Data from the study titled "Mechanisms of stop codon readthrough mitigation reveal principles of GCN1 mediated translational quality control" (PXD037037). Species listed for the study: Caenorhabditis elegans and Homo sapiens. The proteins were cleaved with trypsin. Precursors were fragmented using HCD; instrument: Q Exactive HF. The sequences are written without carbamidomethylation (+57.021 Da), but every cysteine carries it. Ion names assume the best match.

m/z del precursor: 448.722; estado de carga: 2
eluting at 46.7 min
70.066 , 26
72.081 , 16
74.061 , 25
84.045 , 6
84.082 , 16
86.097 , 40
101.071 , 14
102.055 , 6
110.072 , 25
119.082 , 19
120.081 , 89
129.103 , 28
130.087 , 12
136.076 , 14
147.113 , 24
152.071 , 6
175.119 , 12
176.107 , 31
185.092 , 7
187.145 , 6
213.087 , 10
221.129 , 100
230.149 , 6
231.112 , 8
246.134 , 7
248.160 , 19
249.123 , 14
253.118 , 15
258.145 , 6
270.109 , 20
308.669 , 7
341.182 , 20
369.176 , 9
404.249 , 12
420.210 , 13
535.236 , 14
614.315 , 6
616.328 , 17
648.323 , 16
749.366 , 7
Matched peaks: 147.11 = y1; 420.21 = y4; 535.24 = y5; 648.32 = y6; 749.37 = y7; 249.12 = b2; 129.10 = y1-H2O; 130.09 = y1-NH3; 258.15 = y2-H2O; 231.11 = b2-H2O; 221.13 = a2; 74.06 = T immonium; 84.05 = E-H2O immonium; 84.08 = K-NH3 immonium; 86.10 = L/I immonium; 102.06 = E immonium; 120.08 = F immonium
Top hit: FTLDGSEK
Certainty: 99%
Modified residues: none | Chemical formula: C39H61N9O15 | Calculated monoisotopic mass: 895.4287 Da | Explained intensity: 57% | Stretches of unproven order: G5-E7